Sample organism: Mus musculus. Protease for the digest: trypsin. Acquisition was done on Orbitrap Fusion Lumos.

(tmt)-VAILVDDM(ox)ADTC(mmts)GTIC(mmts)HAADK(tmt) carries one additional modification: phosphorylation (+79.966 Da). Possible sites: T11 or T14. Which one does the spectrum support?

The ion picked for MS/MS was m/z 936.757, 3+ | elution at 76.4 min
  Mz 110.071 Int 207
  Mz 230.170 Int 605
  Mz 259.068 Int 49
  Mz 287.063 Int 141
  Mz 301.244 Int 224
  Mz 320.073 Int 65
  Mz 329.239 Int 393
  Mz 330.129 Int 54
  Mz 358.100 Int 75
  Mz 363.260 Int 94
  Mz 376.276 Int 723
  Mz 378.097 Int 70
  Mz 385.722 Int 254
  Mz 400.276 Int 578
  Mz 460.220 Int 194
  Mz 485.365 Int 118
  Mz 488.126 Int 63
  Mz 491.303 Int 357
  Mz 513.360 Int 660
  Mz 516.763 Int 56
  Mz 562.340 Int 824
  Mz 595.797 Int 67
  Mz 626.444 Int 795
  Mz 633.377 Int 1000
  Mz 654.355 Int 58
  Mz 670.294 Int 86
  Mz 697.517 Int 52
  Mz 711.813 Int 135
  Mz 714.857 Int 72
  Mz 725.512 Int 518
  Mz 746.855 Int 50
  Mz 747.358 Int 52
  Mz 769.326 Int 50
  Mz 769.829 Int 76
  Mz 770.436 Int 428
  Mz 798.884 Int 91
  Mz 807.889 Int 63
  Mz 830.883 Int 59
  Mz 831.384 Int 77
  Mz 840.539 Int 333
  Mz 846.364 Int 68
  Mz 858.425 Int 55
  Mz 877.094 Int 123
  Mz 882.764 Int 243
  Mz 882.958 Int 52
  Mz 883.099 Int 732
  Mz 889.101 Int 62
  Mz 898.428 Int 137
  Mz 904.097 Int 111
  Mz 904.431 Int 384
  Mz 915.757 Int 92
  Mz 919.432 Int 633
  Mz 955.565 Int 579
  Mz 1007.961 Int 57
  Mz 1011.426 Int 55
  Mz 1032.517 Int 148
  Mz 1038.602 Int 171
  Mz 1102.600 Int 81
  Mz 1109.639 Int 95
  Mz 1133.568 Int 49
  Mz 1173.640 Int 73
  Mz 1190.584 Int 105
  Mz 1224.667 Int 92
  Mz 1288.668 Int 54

Result: site T11, (tmt)-VAILVDDM(ox)ADT(ph)C(mmts)GTIC(mmts)HAADK(tmt). The ions y9^2 at 595.797, y10^2 at 670.294 and y9 at 1190.584 fit T11 and not T14.

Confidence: 0.98
Marked peaks: imm H 110.071, cleaved tag 230.170, internal C(mmts)H-CO 259.068, internal C(mmts)H 287.063, a1 301.244, b1 329.239, internal VDD 330.129, internal C(mmts)HA 358.100, y1 376.276, internal DDM(ox) 378.097, y5^2 385.722, b2 400.276, y6^2 460.220, a3 485.365, y2 491.303, b3 513.360, y7^2 516.763, y3 562.340, y9^2 595.797, b4 626.444, y4 633.377, y10^2 670.294, a5 697.517, y11-H3PO4^2 711.813, b5 725.512, y12-H3PO4^2 769.326, y12-H3PO4^2 13C 769.829, y5 770.436, b6 840.539, precursor-H3PO4^3 904.097, y6 919.432, b7 955.565, y7 1032.517, b8-CH4SO 1038.602, b8 1102.600, b9-CH4SO 1109.639, y8 1133.568, b9 1173.640, y9 1190.584, b10-CH4SO 1224.667, b10 1288.668